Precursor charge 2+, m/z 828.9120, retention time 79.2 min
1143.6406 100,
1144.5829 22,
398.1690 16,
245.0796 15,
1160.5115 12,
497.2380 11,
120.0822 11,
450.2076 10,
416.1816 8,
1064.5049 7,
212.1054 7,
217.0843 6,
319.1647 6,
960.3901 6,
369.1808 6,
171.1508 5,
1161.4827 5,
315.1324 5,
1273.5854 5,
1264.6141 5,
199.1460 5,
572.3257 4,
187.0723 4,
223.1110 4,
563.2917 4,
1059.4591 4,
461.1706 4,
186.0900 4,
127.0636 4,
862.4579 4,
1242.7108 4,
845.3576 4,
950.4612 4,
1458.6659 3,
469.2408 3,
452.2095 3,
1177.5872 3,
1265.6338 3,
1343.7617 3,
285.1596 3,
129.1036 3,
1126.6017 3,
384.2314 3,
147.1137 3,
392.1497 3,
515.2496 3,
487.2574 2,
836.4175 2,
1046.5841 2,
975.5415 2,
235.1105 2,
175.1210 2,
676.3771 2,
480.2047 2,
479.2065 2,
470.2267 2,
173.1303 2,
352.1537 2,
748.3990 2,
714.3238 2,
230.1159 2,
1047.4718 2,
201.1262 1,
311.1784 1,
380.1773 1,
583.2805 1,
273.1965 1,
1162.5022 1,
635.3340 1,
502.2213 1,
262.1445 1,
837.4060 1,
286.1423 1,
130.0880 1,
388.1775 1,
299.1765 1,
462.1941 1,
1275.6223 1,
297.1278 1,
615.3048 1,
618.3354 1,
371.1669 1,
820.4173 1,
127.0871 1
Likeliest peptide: VVGQITVDMMYGGMR (0.90)
Mods: none; Formula: C70H117N19O21S3; Precursor mass error: +15.7 ppm; Share of listed intensity explained: 12%; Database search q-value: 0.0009; Protein: Citrate synthase, mitochondrial (CS, O75390); Species: Homo sapiens; Measured neutral mass: 1655.809 Da; Termini: one end was not made by the enzyme; Order taken from the database: G3-Q4, Y11-M14
Assigned peaks: y10 1160.5115; y8 960.3901; a2 171.1508; y11 1273.5854; b2 199.1460; y9 1059.4591; y7 845.3576; y13 1458.6659; b4 384.2314; y1 175.1210; y6 714.3238; y5 583.2805

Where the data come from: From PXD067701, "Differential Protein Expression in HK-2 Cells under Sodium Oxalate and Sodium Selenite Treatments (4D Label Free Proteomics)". Biological source: Homo sapiens. Sample conditions: strain: HK-2; material: cells. Proteolysis: trypsin. Acquisition: HCD on Q Exactive.